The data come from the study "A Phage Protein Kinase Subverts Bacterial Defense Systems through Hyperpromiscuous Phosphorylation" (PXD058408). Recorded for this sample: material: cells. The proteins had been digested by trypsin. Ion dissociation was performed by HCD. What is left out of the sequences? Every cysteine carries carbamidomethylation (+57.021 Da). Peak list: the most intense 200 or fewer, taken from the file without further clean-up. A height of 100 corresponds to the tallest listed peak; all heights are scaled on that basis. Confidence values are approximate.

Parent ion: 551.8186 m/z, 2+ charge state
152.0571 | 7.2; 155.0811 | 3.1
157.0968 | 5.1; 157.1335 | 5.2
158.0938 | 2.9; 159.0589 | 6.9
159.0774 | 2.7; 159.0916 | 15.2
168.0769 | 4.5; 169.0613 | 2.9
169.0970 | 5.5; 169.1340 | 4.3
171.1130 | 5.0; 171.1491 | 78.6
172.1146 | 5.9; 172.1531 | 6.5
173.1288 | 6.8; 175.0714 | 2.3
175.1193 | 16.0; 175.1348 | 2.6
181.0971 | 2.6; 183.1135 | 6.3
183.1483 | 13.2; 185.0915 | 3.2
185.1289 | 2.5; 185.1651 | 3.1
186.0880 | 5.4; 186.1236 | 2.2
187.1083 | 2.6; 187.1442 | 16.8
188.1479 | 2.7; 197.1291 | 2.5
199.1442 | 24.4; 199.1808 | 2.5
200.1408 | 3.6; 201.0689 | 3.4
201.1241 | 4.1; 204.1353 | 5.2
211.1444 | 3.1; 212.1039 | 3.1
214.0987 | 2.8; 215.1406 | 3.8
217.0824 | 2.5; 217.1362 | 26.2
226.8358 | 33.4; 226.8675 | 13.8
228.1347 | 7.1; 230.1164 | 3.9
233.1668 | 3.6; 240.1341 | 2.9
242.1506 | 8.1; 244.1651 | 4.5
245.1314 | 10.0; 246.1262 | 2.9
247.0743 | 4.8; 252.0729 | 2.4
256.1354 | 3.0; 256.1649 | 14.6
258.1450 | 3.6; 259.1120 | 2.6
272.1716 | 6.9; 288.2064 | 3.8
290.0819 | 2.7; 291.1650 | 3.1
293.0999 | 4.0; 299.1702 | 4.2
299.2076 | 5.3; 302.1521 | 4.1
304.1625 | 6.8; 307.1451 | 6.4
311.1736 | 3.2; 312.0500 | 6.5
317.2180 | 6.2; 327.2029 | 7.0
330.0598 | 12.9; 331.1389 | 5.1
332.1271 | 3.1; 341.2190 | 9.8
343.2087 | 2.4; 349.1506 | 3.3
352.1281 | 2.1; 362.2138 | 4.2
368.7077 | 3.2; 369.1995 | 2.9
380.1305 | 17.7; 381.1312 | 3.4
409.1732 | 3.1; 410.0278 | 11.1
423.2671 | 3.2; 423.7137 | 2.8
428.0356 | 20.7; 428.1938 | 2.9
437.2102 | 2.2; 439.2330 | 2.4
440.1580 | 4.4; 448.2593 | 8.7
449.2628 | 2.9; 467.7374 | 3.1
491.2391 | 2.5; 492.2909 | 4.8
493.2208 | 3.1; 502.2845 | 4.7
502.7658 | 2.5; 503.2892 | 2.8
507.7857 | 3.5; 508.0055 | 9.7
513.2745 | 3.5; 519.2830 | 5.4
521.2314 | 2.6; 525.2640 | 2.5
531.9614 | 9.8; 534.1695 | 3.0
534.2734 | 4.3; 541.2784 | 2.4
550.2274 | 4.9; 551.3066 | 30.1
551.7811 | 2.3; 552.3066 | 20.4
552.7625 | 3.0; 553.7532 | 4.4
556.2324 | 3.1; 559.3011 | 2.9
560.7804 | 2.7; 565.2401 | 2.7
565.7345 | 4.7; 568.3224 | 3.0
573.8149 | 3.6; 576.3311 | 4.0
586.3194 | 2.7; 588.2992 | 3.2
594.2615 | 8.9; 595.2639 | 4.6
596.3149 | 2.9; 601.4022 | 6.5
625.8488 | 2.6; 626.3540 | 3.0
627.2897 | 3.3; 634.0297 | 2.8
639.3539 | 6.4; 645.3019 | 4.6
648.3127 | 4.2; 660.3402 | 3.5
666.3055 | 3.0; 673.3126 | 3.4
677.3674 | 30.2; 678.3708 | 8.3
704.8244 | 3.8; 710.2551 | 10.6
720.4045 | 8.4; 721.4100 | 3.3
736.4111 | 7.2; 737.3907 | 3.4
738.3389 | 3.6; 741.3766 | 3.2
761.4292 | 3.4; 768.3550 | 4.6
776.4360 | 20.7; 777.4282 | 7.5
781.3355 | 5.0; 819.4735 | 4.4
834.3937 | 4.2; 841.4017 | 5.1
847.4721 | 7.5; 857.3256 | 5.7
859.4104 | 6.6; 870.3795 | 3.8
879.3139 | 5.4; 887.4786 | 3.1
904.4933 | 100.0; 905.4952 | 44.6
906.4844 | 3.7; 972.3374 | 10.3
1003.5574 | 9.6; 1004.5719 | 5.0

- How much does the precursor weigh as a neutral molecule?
  A neutral mass of 1101.623 Da follows from (m/z − 1.00728) × 2.

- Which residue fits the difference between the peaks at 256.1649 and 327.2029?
  Between the peaks lies a gap of 71.0380, matching alanine (A), for which the residue mass is 71.0371.

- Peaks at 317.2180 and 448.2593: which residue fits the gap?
  Peak-to-peak difference 131.0413; matches methionine (M), residue mass 131.0405.

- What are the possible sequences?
  #1 VVGAVTQMGLK 99%

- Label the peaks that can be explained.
  y3 = 317.22; y4 = 448.26; y6 = 677.37; y7 = 776.44; y8 = 847.47; y9 = 904.49; y10 = 1003.56; y10(2+) = 502.28; b2 = 199.14; b3 = 256.16; b4 = 327.20; y3-H2O = 299.21; y6-NH3 = 660.34; a2 = 171.15; internal VGA = 228.13; internal MGL = 302.15; a2 M+1 = 172.15; y4 M+1 = 449.26; y6 M+1 = 678.37; y9 M+1 = 905.50

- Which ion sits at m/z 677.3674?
  The peak at m/z 677.3674 belongs to y6, i.e. the last 6 residues (TQMGLK), charge 1+.